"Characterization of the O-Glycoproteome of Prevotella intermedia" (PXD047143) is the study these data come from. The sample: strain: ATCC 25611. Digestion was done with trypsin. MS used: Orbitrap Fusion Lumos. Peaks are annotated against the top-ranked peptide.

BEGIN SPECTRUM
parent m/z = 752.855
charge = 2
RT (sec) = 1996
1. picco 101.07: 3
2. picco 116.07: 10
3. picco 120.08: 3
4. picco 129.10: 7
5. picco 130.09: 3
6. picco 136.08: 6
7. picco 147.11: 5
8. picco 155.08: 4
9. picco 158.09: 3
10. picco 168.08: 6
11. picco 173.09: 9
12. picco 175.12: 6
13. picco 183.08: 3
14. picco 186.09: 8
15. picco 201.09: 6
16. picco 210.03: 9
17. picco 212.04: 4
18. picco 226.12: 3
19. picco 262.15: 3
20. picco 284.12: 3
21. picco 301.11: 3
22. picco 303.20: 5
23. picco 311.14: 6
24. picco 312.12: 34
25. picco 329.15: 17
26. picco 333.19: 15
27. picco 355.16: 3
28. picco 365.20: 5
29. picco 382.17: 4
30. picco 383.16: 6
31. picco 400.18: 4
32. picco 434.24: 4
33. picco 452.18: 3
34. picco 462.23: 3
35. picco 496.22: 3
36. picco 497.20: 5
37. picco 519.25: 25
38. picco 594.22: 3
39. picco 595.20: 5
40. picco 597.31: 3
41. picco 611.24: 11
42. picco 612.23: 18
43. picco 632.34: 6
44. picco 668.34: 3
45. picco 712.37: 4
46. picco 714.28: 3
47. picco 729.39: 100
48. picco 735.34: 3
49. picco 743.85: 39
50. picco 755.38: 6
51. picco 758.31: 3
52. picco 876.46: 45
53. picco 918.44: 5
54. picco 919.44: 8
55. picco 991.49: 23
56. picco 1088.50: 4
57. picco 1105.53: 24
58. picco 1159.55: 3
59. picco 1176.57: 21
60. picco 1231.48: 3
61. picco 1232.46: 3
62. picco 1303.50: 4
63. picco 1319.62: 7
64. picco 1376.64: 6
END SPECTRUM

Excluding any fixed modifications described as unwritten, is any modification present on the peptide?
Yes. Mods: methylation on E3.

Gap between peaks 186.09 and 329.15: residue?
Subtraction gives 143.06, which matches the residue mass of glutamate (E) with methylation (143.06).

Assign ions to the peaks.
y7 729.39 | y8 876.46 | precursor-H2O²⁺ 743.85 | b3-NH3 312.12 | y5 519.25 | y10 1105.53 | y9 991.49 | y11 1176.57 | b6-NH3 612.23 | b3 329.15 | y3 333.19 | b6-H2O 611.24 | internal-GE[Methyl]-CO 173.09 | b2 186.09 | y12 1319.62 | y6 632.34 | b2-H2O 168.08 | b4-NH3 383.16 | internal-GE[Methyl] 201.09 | y1 175.12 | y13 1376.64 | b3-H2O 311.14 | b5-NH3 497.20 | y7²⁺ 365.20 | b4 400.18 | y7-NH3 712.37 | y10-NH3 1088.50 | b4-H2O 382.17 | b5-H2O 496.22 | b7-H2O 758.31 | internal-AND 301.11 | y4 462.23 | y2 262.15 | a2 158.09 | F immonium 120.08 | internal-GE[Methyl]-H2O 183.08 | y11-NH3 1159.55 | a1 101.07

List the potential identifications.
QGE[Methyl]ANDFPIGEASR
Certainty: very likely